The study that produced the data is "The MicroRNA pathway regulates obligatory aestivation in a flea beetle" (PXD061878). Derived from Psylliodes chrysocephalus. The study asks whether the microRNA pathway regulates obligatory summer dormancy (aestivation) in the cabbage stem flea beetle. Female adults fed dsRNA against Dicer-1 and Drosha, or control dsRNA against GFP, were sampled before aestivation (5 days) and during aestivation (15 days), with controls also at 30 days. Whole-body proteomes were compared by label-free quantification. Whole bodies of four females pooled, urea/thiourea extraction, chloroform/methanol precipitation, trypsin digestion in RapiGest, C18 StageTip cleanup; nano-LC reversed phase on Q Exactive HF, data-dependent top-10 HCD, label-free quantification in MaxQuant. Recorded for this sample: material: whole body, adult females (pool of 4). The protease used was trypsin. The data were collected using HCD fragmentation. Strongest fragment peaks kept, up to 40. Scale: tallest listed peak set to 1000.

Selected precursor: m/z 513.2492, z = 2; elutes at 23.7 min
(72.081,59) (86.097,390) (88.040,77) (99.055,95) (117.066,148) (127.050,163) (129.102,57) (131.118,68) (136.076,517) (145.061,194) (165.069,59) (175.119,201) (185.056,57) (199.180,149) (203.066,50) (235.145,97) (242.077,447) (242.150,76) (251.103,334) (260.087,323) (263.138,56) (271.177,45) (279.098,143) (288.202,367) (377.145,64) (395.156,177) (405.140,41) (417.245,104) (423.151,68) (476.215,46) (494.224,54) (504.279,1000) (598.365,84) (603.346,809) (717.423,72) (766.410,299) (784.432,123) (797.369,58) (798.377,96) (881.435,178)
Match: GSDYVSEIR - 99%
Mass error: +1.3 ppm
Matched intensity: 85%
Bond coverage: 7 of 8
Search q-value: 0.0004
Organism: Psylliodes chrysocephalus
Measured neutral mass: 1024.484 Da
Order not fixed by the main ion series: G1-S2
Peak annotations:
- 504.28: y4
- 603.35: y5
- 136.08: immonium Y
- 242.08: b3-H2O
- 86.10: immonium L/I
- 288.20: y2
- 251.10: internal DY-CO
- 260.09: b3
- 766.41: y6
- 175.12: y1
- 145.06: b2
- 881.44: y7
- 395.16: a4
- 127.05: b2-H2O
- 117.07: a2
- 279.10: internal DY
- 417.25: y3
- 235.15: internal YV-CO
- 88.04: immonium D
- 423.15: b4
- 72.08: immonium V
- 185.06: internal SD-H2O
- 263.14: internal YV
- 203.07: internal SD
- 271.18: y2-NH3
- 405.14: b4-H2O